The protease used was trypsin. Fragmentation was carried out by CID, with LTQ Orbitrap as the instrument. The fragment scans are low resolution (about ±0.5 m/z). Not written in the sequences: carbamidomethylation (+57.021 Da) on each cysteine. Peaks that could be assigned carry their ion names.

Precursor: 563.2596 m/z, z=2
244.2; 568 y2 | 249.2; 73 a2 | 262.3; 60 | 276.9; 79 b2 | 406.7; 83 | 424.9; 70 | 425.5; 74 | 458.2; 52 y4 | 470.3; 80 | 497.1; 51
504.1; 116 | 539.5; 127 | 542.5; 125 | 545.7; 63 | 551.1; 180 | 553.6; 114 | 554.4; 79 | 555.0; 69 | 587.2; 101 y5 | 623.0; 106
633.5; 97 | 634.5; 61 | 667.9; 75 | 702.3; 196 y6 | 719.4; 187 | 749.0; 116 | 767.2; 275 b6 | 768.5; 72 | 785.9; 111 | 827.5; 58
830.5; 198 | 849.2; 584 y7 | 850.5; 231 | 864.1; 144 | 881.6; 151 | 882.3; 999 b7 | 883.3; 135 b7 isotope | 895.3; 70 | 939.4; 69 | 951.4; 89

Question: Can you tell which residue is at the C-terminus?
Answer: K = lysine.

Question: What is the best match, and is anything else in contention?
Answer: LYM[Oxidation]DEVDPK
Reliability: very strong, 99%
Runners-up: -

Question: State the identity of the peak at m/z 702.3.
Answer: m/z 702.3 is labelled y6, which refers to the last 6 residues (DEVDPK), charge 1+.

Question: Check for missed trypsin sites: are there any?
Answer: It has none.

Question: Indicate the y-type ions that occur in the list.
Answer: y2, y4, y5, y6 and y7.

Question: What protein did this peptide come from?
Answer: Aldehyde ferredoxin oxidoreductase family protein (FXB42_01365, A0A5D0WVH4, Acetobacterium wieringae), residues 41 to 49.